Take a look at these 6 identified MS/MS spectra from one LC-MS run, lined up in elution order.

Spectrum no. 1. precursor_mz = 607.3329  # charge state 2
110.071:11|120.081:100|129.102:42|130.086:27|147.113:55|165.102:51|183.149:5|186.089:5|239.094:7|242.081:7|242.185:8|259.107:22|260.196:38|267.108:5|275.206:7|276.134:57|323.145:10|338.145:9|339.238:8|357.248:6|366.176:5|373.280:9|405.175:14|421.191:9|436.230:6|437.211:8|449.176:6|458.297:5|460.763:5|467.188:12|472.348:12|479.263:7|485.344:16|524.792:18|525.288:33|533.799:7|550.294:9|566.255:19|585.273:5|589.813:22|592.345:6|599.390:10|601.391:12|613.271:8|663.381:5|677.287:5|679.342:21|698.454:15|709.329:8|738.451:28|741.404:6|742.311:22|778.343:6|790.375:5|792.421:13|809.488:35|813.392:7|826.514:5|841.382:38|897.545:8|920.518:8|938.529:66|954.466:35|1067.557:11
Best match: FQEAHEVILK
Estimated confidence: 99%
What each peak is: 147.11 [y1+], 260.20 [y2+], 373.28 [y3+], 472.35 [y4+], 601.39 [y5+], 738.45 [y6+], 809.49 [y7+], 938.53 [y8+], 533.80 [y9++], 276.13 [b2+], 405.18 [b3+], 613.27 [b5+], 742.31 [b6+], 841.38 [b7+], 421.19 [b7++], 954.47 [b8+], 1067.56 [b9+], 129.10 [y1-H2O+], 130.09 [y1-NH3+], 242.19 [y2-H2O+], 920.52 [y8-H2O+], 460.76 [y8-H2O++], 524.79 [y9-H2O++], 525.29 [y9-NH3++], 259.11 [b2-NH3+], 585.27 [a5+], 813.39 [a7+], 267.11 [HE internal], 338.15 [EAH internal], 366.18 [HEV internal], 437.21 [AHEV internal], 467.19 [EAHE internal], 479.26 [HEVI internal], 110.07 [imm H], 120.08 [imm F]

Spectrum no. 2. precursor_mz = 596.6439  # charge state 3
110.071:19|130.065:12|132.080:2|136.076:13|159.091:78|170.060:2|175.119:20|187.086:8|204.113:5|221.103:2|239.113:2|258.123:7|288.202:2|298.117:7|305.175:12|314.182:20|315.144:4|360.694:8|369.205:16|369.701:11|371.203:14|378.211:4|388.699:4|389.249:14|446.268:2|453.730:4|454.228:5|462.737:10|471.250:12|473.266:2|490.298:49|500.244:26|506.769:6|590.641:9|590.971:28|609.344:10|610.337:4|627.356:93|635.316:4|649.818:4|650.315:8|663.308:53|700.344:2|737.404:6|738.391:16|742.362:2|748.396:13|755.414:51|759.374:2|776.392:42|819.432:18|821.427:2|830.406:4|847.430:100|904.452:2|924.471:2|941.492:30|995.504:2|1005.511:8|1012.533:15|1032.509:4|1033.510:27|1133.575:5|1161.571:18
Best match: RVDEYLAWQHTTLR
Estimated confidence: 99%
What each peak is: 175.12 [y1+], 288.20 [y2+], 389.25 [y3+], 490.30 [y4+], 627.36 [y5+], 314.18 [y5++], 755.41 [y6+], 378.21 [y6++], 941.49 [y7+], 471.25 [y7++], 1012.53 [y8+], 506.77 [y8++], 371.20 [b3+], 500.24 [b4+], 663.31 [b5+], 776.39 [b6+], 388.70 [b6++], 847.43 [b7+], 1033.51 [b8+], 1161.57 [b9+], 649.82 [b10++], 700.34 [b11++], 473.27 [y4-NH3+], 609.34 [y5-H2O+], 305.18 [y5-H2O++], 737.40 [y6-H2O+], 738.39 [y6-NH3+], 369.21 [y6-H2O++], 369.70 [y6-NH3++], 924.47 [y7-NH3+], 462.74 [y7-NH3++], 995.50 [y8-NH3+], 830.41 [b7-NH3+], 635.32 [a5+], 748.40 [a6+], 819.43 [a7+], 1005.51 [a8+], 1133.58 [a9+], 590.64 [prec-H2O+++], 590.97 [prec-NH3+++], 221.10 [HT-H2O internal], 239.11 [HT internal], 258.12 [AW internal], 315.14 [WQ internal], 110.07 [imm H], 136.08 [imm Y], 159.09 [imm W]

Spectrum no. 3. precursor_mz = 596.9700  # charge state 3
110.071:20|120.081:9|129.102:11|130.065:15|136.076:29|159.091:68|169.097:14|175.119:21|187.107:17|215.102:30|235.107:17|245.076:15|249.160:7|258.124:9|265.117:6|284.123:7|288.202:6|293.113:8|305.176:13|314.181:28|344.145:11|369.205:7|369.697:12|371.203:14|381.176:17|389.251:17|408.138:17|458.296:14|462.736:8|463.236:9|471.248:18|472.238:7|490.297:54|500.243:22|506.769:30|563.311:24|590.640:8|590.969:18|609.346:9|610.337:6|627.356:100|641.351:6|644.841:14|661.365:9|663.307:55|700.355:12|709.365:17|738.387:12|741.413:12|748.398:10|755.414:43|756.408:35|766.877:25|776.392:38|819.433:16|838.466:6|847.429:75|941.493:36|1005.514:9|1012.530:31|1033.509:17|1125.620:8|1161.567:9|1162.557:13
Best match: RVDEYLAWQHTTLR with an M+1 precursor
Estimated confidence: 90%
What each peak is: 175.12 [y1+], 288.20 [y2+], 389.25 [y3+], 490.30 [y4+], 627.36 [y5+], 314.18 [y5++], 755.41 [y6+], 941.49 [y7+], 471.25 [y7++], 1012.53 [y8+], 506.77 [y8++], 1125.62 [y9+], 563.31 [y9++], 644.84 [y10++], 709.37 [y11++], 766.88 [y12++], 371.20 [b3+], 500.24 [b4+], 663.31 [b5+], 776.39 [b6+], 847.43 [b7+], 1033.51 [b8+], 1161.57 [b9+], 609.35 [y5-H2O+], 305.18 [y5-H2O++], 738.39 [y6-NH3+], 369.21 [y6-H2O++], 369.70 [y6-NH3++], 462.74 [y7-NH3++], 120.08 [b2-NH3++], 748.40 [a6+], 819.43 [a7+], 1005.51 [a8+], 590.64 [prec-H2O+++], 590.97 [prec-NH3+++], 187.11 [VD-CO internal], 215.10 [VD internal], 245.08 [DE internal], 258.12 [AW internal], 265.12 [EY-CO internal], 293.11 [EY internal], 344.15 [VDE internal], 408.14 [DEY internal], 110.07 [imm H], 136.08 [imm Y], 159.09 [imm W], 463.24 [y7-NH3++ iso1]

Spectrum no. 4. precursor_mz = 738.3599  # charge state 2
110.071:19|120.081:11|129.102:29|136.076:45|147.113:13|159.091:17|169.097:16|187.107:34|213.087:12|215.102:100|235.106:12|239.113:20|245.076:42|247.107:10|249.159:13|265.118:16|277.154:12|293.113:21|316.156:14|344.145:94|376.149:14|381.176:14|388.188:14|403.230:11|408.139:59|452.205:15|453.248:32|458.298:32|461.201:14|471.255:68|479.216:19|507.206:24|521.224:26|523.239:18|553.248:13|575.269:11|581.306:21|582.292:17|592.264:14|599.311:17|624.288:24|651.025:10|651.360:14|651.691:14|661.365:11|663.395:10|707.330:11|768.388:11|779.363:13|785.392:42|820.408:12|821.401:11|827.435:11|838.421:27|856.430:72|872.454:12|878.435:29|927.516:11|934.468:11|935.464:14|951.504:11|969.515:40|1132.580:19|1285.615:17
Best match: VDEYLAWQHTTL
Estimated confidence: 99%
What each peak is: 471.26 [y4+], 599.31 [y5+], 785.39 [y6+], 856.43 [y7+], 969.52 [y8+], 1132.58 [y9+], 215.10 [b2+], 344.15 [b3+], 507.21 [b4+], 453.25 [y4-H2O+], 581.31 [y5-H2O+], 582.29 [y5-NH3+], 838.42 [y7-H2O+], 951.50 [y8-H2O+], 187.11 [a2+], 479.22 [a4+], 239.11 [HT internal], 245.08 [DE internal], 249.16 [YL-CO internal], 265.12 [EY-CO internal], 277.15 [YL internal], 293.11 [EY internal], 408.14 [DEY internal], 452.21 [WQH internal], 521.22 [DEYL internal], 523.24 [AWQH internal], 553.25 [WQHT internal], 110.07 [imm H], 136.08 [imm Y], 159.09 [imm W]

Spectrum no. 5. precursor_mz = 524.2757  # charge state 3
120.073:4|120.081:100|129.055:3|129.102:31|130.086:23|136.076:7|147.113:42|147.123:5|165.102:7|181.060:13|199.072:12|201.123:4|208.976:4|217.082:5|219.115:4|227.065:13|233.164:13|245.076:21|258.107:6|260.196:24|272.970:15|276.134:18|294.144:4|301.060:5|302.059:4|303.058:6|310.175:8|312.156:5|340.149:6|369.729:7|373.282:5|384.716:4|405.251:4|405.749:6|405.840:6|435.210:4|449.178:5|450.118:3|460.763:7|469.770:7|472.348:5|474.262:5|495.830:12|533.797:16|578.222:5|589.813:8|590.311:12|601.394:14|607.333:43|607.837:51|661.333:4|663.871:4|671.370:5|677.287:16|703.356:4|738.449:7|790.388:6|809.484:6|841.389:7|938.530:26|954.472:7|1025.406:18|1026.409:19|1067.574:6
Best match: EDLFQEAHEVILK
Estimated confidence: 99%
What each peak is: 147.11 [y1+], 260.20 [y2+], 373.28 [y3+], 472.35 [y4+], 601.39 [y5+], 738.45 [y6+], 369.73 [y6++], 809.48 [y7+], 405.25 [y7++], 938.53 [y8+], 469.77 [y8++], 533.80 [y9++], 607.33 [y10++], 663.87 [y11++], 245.08 [b2+], 129.10 [y1-H2O+], 130.09 [y1-NH3+], 460.76 [y8-H2O++], 227.07 [b2-H2O+], 340.15 [b3-H2O+], 217.08 [a2+], 258.11 [QE internal], 276.13 [FQ internal], 120.08 [imm F], 607.84 [y10++ iso1]

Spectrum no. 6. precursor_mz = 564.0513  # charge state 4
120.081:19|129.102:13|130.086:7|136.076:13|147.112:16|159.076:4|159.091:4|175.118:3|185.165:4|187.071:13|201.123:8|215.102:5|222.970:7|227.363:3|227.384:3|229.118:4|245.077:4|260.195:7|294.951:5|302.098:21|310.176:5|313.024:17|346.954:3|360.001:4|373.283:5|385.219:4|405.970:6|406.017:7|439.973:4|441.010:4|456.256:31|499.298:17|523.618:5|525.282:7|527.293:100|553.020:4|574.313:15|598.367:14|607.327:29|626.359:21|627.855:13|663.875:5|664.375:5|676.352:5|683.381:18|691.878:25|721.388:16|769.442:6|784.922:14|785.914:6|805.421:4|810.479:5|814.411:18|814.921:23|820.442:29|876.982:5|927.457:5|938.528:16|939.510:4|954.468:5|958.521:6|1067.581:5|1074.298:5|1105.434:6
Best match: RVEAAVGEDLFQEAHEVILK
Estimated confidence: 99%
What each peak is: 147.11 [y1+], 260.20 [y2+], 373.28 [y3+], 938.53 [y8+], 607.33 [y10++], 663.88 [y11++], 721.39 [y12++], 785.91 [y13++], 814.41 [y14++], 385.22 [b3+], 456.26 [b4+], 527.29 [b5+], 626.36 [b6+], 683.38 [b7+], 927.46 [b9+], 129.10 [y1-H2O+], 130.09 [y1-NH3+], 525.28 [y9-NH3++], 805.42 [y14-H2O++], 120.08 [b2-NH3++], 499.30 [a5+], 598.37 [a6+], 159.08 [GE-CO internal], 187.07 [GE internal], 201.12 [VE-CO internal], 229.12 [VE internal], 245.08 [ED internal], 302.10 [GED internal], 664.38 [y11++ iso1]

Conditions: The sample was prepared from Homo sapiens. Ion dissociation was performed by HCD.